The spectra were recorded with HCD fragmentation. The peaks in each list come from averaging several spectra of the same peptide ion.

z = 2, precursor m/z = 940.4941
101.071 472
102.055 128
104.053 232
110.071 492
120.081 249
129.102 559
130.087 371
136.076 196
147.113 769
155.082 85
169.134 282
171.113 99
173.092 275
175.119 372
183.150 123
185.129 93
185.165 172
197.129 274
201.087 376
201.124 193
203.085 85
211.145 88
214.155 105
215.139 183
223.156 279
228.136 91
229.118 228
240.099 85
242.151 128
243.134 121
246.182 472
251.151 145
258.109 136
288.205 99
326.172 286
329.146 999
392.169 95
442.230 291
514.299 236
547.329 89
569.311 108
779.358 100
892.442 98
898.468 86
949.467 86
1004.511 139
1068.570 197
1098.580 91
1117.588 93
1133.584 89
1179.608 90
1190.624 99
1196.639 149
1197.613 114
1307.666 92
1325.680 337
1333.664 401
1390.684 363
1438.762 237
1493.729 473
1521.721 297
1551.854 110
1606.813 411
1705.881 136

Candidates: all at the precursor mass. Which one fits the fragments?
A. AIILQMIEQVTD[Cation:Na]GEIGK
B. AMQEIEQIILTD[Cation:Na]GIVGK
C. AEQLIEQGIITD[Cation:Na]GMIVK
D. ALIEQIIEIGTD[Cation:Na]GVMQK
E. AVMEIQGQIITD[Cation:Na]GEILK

C, i.e. AEQLIEQGIITD[Cation:Na]GMIVK.

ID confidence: 99%
Fragment assignments: Q immonium (101.071), E immonium (102.055), M immonium (104.053), y1-18 (129.102), y1-17 (130.087), y1 (147.113), int. GI (171.113), a2 (173.092), int. IT-18 (197.129), b2 (201.087), int. QL-28 (214.155), int. IT (215.139), int. EQ-18 (240.099), int. QL (242.151), int. IE (243.134), y2 (246.182), int. EQ (258.109), b3 (329.146), b4 (442.230), y5 (547.329), y8 (898.468), y10 (1068.570), y12-18 (1307.666), y12 (1325.680), b12 (1333.664), b13 (1390.684), y13 (1438.762), a14 (1493.729), b14 (1521.721), y14 (1551.854)